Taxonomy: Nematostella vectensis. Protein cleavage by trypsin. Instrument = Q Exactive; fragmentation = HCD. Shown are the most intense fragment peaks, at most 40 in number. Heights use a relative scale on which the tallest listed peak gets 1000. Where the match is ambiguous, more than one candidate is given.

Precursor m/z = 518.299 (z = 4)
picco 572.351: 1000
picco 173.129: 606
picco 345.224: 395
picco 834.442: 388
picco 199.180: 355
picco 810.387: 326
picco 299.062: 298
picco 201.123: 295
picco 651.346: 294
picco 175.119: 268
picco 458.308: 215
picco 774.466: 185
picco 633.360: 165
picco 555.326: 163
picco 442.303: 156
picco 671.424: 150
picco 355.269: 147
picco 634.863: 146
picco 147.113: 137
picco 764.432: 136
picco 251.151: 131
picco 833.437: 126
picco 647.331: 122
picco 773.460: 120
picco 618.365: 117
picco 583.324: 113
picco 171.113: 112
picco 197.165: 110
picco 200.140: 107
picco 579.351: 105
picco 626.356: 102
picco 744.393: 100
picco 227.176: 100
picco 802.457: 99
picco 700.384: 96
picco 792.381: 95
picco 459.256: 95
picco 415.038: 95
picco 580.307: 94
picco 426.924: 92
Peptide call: KIISPTGSKDLQMVNIGLR
ID confidence: good, 90%
Could also be: none
Modified residues: none | Molecular formula: C90H160N26O27S | Monoisotopic mass: 2069.1667 Da | Share of listed intensity explained: 37% | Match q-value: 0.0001 | Source protein: Prohibitin (NEMVEDRAFT_v1g242223, A7S1L7) | Protein positions: 88-106 | Neutral mass: 2069.167 Da
Matched peaks:
175.12	y1
345.22	y3
355.27	b3
442.30	b4
458.31	y4
555.33	y5-NH3
572.35	y5
626.36	b12-NH3^2
634.86	b12^2
671.42	y6
700.38	b13^2
802.46	y7